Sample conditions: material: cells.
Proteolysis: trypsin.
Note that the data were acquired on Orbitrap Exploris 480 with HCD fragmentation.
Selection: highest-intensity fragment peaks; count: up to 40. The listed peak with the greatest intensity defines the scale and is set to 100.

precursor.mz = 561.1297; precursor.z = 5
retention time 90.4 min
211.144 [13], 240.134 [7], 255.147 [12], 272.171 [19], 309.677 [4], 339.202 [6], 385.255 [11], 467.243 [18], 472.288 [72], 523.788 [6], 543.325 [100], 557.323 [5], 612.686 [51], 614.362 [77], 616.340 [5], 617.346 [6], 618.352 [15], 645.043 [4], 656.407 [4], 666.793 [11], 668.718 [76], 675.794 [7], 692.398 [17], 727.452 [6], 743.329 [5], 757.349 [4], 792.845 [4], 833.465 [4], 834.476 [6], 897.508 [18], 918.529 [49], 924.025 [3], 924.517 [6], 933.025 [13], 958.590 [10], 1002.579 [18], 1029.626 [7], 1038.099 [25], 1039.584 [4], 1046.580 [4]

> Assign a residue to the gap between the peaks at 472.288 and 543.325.
The residue matching the gap of 71.037 is alanine (A), residue mass 71.037.

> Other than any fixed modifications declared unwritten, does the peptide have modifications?
Nope.

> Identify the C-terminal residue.
That is arginine (R).

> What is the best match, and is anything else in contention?
PIQTENLHIAALRPLPAPAALAASLPR
Assignment confidence: confident, 99%

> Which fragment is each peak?
543.325: y5 | 614.362: y6 | 668.718: b19³⁺ | 472.288: y4 | 612.686: b17³⁺ | 918.529: b17²⁺ | 1038.099: b20²⁺ | 272.171: y2 | 467.243: b8²⁺ | 1002.579: b19²⁺ | 692.398: b20³⁺ | 211.144: b2 | 255.147: y2-NH3 | 385.255: y3 | 240.134: APA internal | 523.788: b9²⁺ | 834.476: b15²⁺ | 727.452: y7 | 339.202: b3 | 1046.580: b9 | 645.043: b18³⁺

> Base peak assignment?
m/z 543.325 is identified as y5, representing the last 5 residues (ASLPR), charge 1+.

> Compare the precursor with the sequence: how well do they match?
We calculate m/z 561.1288, so the error is +1.6 ppm.

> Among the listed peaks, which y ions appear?
y2, y3, y4, y5, y6 and y7.